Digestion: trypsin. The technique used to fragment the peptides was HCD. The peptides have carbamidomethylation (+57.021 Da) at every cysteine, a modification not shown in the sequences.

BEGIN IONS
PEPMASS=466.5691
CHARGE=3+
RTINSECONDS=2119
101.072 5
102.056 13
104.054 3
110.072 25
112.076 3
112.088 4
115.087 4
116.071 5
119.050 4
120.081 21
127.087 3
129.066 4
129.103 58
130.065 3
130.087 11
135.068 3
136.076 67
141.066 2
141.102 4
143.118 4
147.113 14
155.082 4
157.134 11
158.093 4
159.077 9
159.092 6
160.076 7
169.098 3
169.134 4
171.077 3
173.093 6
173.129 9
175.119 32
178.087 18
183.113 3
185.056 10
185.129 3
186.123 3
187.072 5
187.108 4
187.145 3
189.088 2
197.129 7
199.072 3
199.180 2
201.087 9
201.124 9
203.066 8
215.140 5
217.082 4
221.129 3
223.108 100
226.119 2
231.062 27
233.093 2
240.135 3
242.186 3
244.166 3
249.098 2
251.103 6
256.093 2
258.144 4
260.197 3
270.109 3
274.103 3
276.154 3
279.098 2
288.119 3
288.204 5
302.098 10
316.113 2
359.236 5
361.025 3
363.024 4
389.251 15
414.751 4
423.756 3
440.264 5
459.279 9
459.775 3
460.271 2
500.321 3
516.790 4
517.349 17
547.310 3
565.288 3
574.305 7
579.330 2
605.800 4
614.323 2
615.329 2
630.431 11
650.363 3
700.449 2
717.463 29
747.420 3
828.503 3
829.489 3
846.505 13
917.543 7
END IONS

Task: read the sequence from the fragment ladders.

Converting the precursor at m/z 466.5691 (3+) to neutral mass gives 1396.685 Da.

From a start of water plus a proton (19.018), the y ions read from the C-terminal end:
y1 175.119: +156.101 = R
y2 288.204: +113.085 = L/I
y3 389.251: +101.047 = T
y4 517.349: +128.098 = K
y5 630.431: +113.082 = L/I
y6 717.463: +87.032 = S
y7 846.505: +129.042 = E
y8 917.543: +71.038 = A
Gap between the last y ion and the whole peptide (MH+): 480.15 = unidentified residues

Together the steps give [gap 480.15]AESLKTLR, with each open stretch written as its mass. L = Leu or Ile.

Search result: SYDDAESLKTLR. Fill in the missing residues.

The gap of 480.15 is SYDD, calculated 480.149.
Peptide mass: 1396.683 Da (calculated).

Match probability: 99%
Assigned peaks: imm. E at 102.06 | imm. R-NH3 at 112.09 | imm. Y at 136.08 | y1-NH3 at 158.09 | int. DA-CO at 159.08 | int. AE-CO at 173.09 | int. SL-CO at 173.13 | y1 at 175.12 | int. SL-H2O at 183.11 | y3-H2O²⁺ at 186.12 | int. DA at 187.07 | int. TL-CO at 187.15 | int. ES-CO at 189.09 | int. TL-H2O at 197.13 | int. ES-H2O at 199.07 | int. AE at 201.09 | int. SL at 201.12 | int. DD-CO at 203.07 | int. TL at 215.14 | int. ES at 217.08 | a2 at 223.11 | int. DD at 231.06 | b2-H2O at 233.09 | int. LK at 242.19 | b2 at 251.10 | int. AES-H2O at 270.11 | int. YD at 279.10 | int. AES at 288.12 | y2 at 288.20 | int. DDA at 302.10 | int. DAE at 316.11 | y6²⁺ at 359.24 | y3 at 389.25 | y7-H2O²⁺ at 414.75 | y7²⁺ at 423.76 | y8²⁺ at 459.28 | y4-NH3 at 500.32 | y9²⁺ at 516.79 | y4 at 517.35 | y10²⁺ at 574.31 | y5 at 630.43 | y6 at 717.46 | y7-H2O at 828.50 | y7 at 846.51 | y8 at 917.54